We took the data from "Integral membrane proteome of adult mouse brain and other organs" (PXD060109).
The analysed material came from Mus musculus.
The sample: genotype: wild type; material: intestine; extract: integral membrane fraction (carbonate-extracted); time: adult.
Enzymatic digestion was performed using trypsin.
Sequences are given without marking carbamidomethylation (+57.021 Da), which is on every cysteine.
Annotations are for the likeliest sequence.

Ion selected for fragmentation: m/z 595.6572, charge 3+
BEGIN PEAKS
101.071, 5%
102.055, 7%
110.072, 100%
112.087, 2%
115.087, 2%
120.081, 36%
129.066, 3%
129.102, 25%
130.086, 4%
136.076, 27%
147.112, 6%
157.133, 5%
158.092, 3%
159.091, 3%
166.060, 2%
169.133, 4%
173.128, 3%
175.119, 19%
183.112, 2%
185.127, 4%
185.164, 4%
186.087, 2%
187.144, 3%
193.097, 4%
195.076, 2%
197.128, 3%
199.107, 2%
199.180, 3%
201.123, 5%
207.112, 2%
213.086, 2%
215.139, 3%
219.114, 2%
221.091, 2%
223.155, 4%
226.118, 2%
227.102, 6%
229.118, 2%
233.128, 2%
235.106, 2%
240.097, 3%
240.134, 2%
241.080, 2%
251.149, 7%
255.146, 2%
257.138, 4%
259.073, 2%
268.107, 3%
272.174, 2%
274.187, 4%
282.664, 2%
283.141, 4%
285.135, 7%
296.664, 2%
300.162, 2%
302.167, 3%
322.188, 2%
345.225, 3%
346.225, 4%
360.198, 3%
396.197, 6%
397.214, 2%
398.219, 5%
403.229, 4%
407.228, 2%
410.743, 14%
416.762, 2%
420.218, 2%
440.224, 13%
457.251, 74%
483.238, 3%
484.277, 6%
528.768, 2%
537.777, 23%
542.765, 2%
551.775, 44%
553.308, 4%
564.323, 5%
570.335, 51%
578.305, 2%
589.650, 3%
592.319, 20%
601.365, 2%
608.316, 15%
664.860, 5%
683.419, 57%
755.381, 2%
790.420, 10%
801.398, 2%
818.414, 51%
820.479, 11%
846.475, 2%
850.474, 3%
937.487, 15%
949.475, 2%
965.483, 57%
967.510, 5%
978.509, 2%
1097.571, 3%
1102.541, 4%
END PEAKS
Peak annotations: 110.072 = imm H, 457.251 = y_4, 965.483 = b_8, 683.419 = y_6, 818.414 = b_7, 570.335 = y_5, 551.775 = b_9^2, 120.081 = imm F, 592.319 = b_5, 175.119 = y_1, 608.316 = b_10^2, 937.487 = a_8, 410.743 = y_7^2, 440.224 = y_4-NH3, 820.479 = y_7, 790.420 = a_7, 251.149 = int(HL), 285.135 = int(FH), 102.055 = imm E, 396.197 = b_3, 227.102 = int(PE), 484.277 = y_8^2, 664.860 = b_11^2, 101.071 = imm Q, 564.323 = a_5, 398.219 = int(FHL), 257.138 = int(FH-CO), 283.141 = int(PGQ), 553.308 = y_5-NH3, 1102.541 = b_9, 169.133 = int(PV-CO), 223.155 = int(HL-CO), 360.198 = y_3, 158.092 = y_1-NH3, 240.097 = b_2, 197.128 = int(PV), 589.650 = parent-H2O^3, 186.087 = int(GQ), 199.107 = int(PE-CO), 542.765 = b_9-H2O^2, 296.664 = b_5^2, 112.087 = imm R-NH3
Putative IDs:
1) (pyro)-QQRPVPEFHLLPGQR, 99%
PTMs: cyclisation to pyroglutamate on the N-terminus
Elemental formula: C81H125N25O21
Precursor error: +0.9 ppm
Residues whose order the peaks leave open: Q1-Q2, P4-V5, P6-E7, G13-Q14